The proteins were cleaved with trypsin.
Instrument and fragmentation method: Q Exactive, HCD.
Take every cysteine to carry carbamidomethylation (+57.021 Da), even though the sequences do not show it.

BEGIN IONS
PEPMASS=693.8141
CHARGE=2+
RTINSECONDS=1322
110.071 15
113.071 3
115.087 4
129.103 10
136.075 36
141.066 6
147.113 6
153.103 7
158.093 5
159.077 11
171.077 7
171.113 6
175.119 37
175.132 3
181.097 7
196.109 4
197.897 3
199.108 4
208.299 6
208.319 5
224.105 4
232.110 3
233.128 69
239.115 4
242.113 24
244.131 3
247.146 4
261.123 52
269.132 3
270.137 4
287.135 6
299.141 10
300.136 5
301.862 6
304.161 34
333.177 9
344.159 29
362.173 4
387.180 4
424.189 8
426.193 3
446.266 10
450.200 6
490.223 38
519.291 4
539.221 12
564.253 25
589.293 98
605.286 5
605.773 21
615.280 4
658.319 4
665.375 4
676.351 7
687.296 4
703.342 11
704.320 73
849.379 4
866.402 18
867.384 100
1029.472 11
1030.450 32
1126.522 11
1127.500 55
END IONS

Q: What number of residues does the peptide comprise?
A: 12 amino acid residues.

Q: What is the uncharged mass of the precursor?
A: 1385.614 Da, calculated as (m/z − 1.00728) × 2.

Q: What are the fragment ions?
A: y1 (175.119) | y2 (304.161) | y4 (490.223) | y5 (589.293) | y6 (704.320) | y7 (867.384) | y8 (1030.450) | y9 (1127.500) | y9^2+ (564.253) | b2 (159.077) | y1-NH3 (158.093) | y2-NH3 (287.135) | y6-NH3 (687.296) | y7-H2O (849.379) | y10-H2O^2+ (605.773) | b2-H2O (141.066) | b3-H2O (242.113) | int(TP-CO) (171.113) | int(TP-H2O) (181.097) | int(TP) (199.108) | int(PY-CO) (233.128) | int(PY) (261.123) | int(TPY-H2O) (344.159) | int(TPY) (362.173) | int(PYY) (424.189) | Imm-Y (136.075)

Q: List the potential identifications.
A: ASTPYYN[Deamidated]VGEER - near certain

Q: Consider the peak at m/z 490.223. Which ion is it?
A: The identity of the m/z 490.223 peak is y4: the last 4 residues (GEER), charge 1+.

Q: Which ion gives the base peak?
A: m/z: 867.384 | Ion: y7 | Description: the last 7 residues (YNVGEER), charge 1+